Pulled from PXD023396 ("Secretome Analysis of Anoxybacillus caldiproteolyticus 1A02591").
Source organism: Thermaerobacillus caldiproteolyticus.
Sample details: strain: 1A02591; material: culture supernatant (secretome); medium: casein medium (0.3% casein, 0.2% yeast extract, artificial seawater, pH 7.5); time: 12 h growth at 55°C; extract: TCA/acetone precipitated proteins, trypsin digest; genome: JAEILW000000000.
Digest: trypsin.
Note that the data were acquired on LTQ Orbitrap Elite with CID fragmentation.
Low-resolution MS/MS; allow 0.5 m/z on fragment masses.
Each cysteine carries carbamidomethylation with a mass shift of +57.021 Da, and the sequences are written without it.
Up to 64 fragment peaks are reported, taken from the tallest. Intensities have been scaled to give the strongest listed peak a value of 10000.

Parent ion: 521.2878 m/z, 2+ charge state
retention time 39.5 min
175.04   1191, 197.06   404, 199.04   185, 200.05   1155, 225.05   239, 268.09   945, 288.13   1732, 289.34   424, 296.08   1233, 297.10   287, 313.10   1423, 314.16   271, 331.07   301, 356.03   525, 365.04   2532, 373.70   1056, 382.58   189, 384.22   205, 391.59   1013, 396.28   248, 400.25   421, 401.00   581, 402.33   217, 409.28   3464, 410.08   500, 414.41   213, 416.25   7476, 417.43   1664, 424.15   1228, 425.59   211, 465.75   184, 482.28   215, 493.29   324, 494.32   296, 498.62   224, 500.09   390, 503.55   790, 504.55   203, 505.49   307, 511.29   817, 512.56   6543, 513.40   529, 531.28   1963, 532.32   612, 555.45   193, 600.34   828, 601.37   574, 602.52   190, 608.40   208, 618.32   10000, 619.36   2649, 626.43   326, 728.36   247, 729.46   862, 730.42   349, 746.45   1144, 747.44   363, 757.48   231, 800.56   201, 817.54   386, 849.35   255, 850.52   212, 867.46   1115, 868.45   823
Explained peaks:
| m/z | ion |
|---|---|
| 175.04 | y1 |
| 288.13 | y2 |
| 416.25 | y3 |
| 531.28 | y4 |
| 618.32 | y5 |
| 746.45 | y6 |
| 373.70 | y6^2 |
| 817.54 | y7 |
| 409.28 | y7^2 |
| 225.05 | b2 |
| 296.08 | b3 |
| 424.15 | b4 |
| 511.29 | b5 |
| 867.46 | b8 |
| 600.34 | y5-H2O |
| 728.36 | y6-H2O |
| 493.29 | b5-H2O |
| 849.35 | b8-H2O |
| 197.06 | a2 |
| 268.09 | a3 |
| 512.56 | precursor-H2O^2 |
| 417.43 | y3 13C |
| 532.32 | y4 13C |
| 619.36 | y5 13C |
| 747.44 | y6 13C |
Sequence: (pyro)-QLAQSDKIR
Reliability: 0.99
Chemical formula: C44H76N14O15; Calculated monoisotopic mass: 1040.5615 Da; Matched intensity: 72%; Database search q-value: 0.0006; Protein match: Peptide/nickel transport system substrate-binding protein (HNR31_003217, A0A7W0C114); Protein positions: 229-237; Order taken from the database: Q1-L2